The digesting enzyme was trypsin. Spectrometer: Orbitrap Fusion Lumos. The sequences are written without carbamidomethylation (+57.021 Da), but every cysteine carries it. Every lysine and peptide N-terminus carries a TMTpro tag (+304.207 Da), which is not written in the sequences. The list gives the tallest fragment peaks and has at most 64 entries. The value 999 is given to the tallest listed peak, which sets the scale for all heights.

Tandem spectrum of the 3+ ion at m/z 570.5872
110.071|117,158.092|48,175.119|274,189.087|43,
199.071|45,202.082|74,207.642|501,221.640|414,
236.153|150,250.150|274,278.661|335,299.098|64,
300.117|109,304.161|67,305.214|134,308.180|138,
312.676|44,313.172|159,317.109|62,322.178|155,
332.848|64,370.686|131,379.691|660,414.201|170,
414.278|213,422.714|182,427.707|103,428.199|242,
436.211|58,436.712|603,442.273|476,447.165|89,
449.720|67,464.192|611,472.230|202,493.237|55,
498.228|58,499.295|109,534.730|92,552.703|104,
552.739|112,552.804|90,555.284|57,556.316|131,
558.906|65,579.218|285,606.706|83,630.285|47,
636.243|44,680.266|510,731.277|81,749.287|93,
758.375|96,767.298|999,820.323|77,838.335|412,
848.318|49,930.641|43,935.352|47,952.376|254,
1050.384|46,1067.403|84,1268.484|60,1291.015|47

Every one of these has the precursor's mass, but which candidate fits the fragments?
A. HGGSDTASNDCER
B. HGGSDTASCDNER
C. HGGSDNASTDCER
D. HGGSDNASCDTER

The answer is C. Looking at matched b and y ions, we get 16 for A, 14 for B, 21 for C and 19 for D.

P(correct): 0.99
Assignments: imm. H (110.071), y1-NH3 (158.092), y1 (175.119), internal ST (189.087), internal GGS (202.082), b1^2+ (221.640), b2^2+ (250.150), b3^2+ (278.661), internal SDN-H2O (299.098), y2 (304.161), cleaved tag (305.214), b4-H2O^2+ (313.172), internal SDN (317.109), b4^2+ (322.178), b5-H2O^2+ (370.686), b5^2+ (379.691), a1 (414.278), b6-H2O^2+ (427.707), b6-NH3^2+ (428.199), b6^2+ (436.712), b1 (442.273), y3-NH3 (447.165), y3 (464.192), b7^2+ (472.230), b2 (499.295), b3 (556.316), y4 (579.218), y5 (680.266), y6-H2O (749.287), b5 (758.375), y6 (767.298), y7-H2O (820.323), y7 (838.335), y8-NH3 (935.352), y8 (952.376), y9-NH3 (1050.384), y9 (1067.403), y12 (1268.484)